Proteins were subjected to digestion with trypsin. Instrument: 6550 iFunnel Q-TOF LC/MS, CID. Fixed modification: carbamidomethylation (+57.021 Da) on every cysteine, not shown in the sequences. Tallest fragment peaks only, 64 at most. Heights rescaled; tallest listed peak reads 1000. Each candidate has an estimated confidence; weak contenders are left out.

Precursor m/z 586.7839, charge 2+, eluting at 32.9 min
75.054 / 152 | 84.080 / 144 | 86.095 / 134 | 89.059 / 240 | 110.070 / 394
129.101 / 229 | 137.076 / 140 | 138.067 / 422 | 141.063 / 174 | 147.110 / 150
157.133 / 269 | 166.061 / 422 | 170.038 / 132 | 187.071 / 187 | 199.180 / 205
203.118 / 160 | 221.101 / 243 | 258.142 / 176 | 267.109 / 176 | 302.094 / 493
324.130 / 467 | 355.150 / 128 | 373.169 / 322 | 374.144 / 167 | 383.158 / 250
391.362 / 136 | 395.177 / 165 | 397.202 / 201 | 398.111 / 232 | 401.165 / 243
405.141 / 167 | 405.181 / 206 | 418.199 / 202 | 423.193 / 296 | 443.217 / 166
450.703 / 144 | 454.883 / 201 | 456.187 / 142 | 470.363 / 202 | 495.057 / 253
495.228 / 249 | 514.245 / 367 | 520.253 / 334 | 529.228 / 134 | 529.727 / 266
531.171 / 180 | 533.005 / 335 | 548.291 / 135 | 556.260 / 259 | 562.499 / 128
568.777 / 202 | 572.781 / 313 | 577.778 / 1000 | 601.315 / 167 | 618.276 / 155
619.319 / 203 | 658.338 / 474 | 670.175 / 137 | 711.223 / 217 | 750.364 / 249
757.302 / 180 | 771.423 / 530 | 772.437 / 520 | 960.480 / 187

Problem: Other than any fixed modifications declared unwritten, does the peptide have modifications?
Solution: Yes. To report: formylation on the N-terminus.

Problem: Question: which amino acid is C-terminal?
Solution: K, lysine.

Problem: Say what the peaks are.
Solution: y1 = 147.110, y5 = 520.253, y6 = 619.319, y7 = 750.364, b1 = 166.061, b2 = 267.109, b3 = 324.130, b4 = 423.193, y1-H2O = 129.101, y2-NH3 = 258.142, b4-H2O = 405.181, a1 = 138.067, precursor-H2O^2+ = 577.778, immonium K-NH3 = 84.080, immonium H = 110.070

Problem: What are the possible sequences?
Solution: (fo)-HTGVMVGMGQK
Reliability: probable
Other contenders: -

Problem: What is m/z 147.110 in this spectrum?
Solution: That peak, m/z 147.110, is y1: the last residue (K), charge 1+.